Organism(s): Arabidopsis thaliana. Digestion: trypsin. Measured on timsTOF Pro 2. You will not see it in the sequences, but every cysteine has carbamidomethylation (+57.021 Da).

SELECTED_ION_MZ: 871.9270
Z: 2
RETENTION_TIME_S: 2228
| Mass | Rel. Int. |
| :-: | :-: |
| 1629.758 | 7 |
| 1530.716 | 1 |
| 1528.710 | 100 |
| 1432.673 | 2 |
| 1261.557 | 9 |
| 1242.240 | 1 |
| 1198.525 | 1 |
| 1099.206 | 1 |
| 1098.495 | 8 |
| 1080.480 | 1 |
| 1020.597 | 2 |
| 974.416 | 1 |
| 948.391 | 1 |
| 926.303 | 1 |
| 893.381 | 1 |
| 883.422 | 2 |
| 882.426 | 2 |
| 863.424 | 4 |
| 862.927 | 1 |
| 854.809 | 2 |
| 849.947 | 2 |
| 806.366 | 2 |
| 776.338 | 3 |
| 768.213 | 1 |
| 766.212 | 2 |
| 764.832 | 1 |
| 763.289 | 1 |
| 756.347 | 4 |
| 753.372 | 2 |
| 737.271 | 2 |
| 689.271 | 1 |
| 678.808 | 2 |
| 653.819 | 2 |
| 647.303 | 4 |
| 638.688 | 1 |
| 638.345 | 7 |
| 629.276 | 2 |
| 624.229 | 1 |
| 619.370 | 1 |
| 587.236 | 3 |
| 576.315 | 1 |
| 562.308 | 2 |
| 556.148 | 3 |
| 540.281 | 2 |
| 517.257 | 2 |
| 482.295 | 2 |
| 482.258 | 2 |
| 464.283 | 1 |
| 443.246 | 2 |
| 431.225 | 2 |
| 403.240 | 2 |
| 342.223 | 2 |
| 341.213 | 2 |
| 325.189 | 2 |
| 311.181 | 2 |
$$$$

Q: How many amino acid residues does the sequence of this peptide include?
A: Number of residues: 16.

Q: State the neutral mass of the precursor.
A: 1741.839 Da, obtained as 2 × (m/z − 1.00728).

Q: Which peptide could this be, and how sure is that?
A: ITPGLYTDEN(+0.98)GVATYK
Certainty: 98%

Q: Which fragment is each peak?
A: 431.225 (int(PGLY)), 464.283 (b5-H2O), 482.258 (y4), 482.295 (b5), 638.345 (y6), 647.303 (int(PGLYTD)), 678.808 (y12-H2O^2), 753.372 (y7), 756.347 (y14-NH3^2), 806.366 (y15-H2O^2), 862.927 (p-H2O^2), 863.424 (p-NH3^2), 882.426 (y8), 1080.480 (y10-H2O), 1098.495 (y10), 1261.557 (y11), 1528.710 (y14), 1629.758 (y15)

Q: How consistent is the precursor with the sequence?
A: Calculated m/z 871.9278 implies an error of -0.9 ppm.

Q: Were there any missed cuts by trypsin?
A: No site was missed.